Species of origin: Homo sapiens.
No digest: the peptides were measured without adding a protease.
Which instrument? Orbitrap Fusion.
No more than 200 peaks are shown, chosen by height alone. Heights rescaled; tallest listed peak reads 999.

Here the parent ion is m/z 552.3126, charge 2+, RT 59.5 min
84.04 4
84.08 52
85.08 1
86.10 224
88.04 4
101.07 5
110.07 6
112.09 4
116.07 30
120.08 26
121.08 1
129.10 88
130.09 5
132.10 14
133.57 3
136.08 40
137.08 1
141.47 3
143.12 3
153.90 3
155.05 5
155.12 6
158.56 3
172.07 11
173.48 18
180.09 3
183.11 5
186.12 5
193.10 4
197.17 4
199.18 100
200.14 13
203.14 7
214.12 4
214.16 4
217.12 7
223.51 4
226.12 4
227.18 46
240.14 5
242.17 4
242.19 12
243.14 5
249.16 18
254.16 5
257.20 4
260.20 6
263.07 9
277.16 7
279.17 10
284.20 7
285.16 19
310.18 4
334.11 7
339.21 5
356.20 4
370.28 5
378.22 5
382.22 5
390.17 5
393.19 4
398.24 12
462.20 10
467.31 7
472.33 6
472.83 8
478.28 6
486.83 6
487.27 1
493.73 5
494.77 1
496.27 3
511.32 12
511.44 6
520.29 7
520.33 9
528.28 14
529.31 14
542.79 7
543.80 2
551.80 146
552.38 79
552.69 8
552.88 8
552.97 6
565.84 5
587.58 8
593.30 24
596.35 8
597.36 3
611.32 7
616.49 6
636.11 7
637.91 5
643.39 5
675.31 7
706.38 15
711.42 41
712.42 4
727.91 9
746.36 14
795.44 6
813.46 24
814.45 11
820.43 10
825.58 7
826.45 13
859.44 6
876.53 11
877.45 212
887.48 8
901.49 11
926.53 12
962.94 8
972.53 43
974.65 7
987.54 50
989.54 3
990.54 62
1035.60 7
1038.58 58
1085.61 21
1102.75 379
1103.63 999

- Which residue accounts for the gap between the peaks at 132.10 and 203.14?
  Gap: 71.04 | Match: alanine (A) | Residue mass: 71.04

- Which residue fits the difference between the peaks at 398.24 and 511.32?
  The residue mass of leucine or isoleucine (L/I) is 113.08, which matches the gap of 113.08.

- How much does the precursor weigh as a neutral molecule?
  Result 1102.611 Da; calc: (m/z − 1.00728) × 2.

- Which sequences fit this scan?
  {"ILGNLKDM[Oxidation]AL": "very high, 99%"}

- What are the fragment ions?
  84.08 is imm K-NH3, 85.08 is imm K-NH3 13C, 86.10 is imm L/I, 88.04 is imm D, 132.10 is y1, 199.18 is a2, 203.14 is y2, 227.18 is b2, 284.20 is b3, 285.16 is internal LGN, 334.11 is internal DM[Oxidation]A, 398.24 is b4, 462.20 is internal KDM[Oxidation]A, 511.32 is b5, 543.80 is precursor-NH3 2+, 593.30 is y5, 706.38 is y6, 813.46 is y8-CH4SO, 820.43 is y7, 859.44 is y8-H2O, 877.45 is y8, 901.49 is b8, 926.53 is y9-CH4SO, 972.53 is b9, 990.54 is y9, 1103.63 is precursor

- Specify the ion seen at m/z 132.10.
  At m/z 132.10: y1, corresponding to the last residue (L), charge 1+.